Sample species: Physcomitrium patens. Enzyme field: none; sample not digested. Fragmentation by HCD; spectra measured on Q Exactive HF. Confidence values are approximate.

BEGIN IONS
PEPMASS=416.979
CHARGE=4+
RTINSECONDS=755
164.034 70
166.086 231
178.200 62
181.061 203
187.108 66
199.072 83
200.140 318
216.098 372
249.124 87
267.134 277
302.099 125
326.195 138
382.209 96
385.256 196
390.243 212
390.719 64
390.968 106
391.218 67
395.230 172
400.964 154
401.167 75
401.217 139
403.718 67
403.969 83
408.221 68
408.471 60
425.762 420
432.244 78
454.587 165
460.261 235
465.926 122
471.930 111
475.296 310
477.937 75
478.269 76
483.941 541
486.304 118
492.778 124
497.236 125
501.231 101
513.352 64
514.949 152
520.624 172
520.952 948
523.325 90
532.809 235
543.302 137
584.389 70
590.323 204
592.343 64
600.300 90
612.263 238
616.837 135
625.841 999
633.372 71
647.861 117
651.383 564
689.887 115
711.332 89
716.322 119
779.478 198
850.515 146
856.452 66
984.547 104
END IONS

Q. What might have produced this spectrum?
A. SQAKADDVAKGAKKTF 0.99

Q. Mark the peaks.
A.
* 166.086 = y1
* 199.072 = b2-NH3
* 200.140 = AK internal
* 216.098 = b2
* 249.124 = y2-H2O
* 267.134 = y2
* 302.099 = ADD internal
* 326.195 = y6^2
* 385.256 = KGAK internal
* 390.243 = y7^2
* 395.230 = y3
* 401.167 = ADDV internal
* 425.762 = y8^2
* 460.261 = y13^3
* 475.296 = y9^2
* 483.941 = y14^3
* 523.325 = y4
* 532.809 = y10^2
* 590.323 = y11^2
* 616.837 = y12-H2O^2
* 625.841 = y12^2
* 633.372 = y6-H2O
* 651.383 = y6
* 689.887 = y13^2
* 716.322 = b7
* 779.478 = y7
* 850.515 = y8

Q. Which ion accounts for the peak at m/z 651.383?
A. m/z 651.383 represents y6, namely the last 6 residues (GAKKTF), charge 1+.